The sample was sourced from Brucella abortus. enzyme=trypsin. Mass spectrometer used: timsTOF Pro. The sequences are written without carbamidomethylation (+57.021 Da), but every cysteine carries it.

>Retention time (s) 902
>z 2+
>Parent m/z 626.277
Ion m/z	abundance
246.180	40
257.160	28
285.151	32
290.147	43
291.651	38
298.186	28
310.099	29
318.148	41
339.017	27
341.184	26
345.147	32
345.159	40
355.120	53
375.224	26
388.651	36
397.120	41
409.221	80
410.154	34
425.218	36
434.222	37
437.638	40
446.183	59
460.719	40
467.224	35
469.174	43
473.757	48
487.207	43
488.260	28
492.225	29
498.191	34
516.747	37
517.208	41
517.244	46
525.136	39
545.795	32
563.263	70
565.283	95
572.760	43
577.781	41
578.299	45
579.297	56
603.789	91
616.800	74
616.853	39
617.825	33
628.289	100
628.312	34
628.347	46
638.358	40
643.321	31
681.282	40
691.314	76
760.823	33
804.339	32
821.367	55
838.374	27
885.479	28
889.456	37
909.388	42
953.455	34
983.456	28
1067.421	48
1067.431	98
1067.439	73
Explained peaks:
m/z 290.147: y2 +DR
m/z 492.225: y4 +MA
m/z 563.263: y5 +A
m/z 691.314: y6 +Q
m/z 1067.421: y9 +CSE
m/z 345.159: b3 +AIC
Peptide: AICSEQAMADR
Chance of being right: 90%
Other possibilities: none found
PTMs: only the fixed ones | Molecular formula: C48H82N16O19S2 | Calculated monoisotopic mass: 1250.5384 Da | Matched intensity: 11% | Bond coverage: 6 of 10 | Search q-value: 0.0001 | Source protein: D-alanyl-D-alanine carboxypeptidase (BruAb1_2011, Q57AM1) | Residues: 293-303 | Observed mass: 1250.539 Da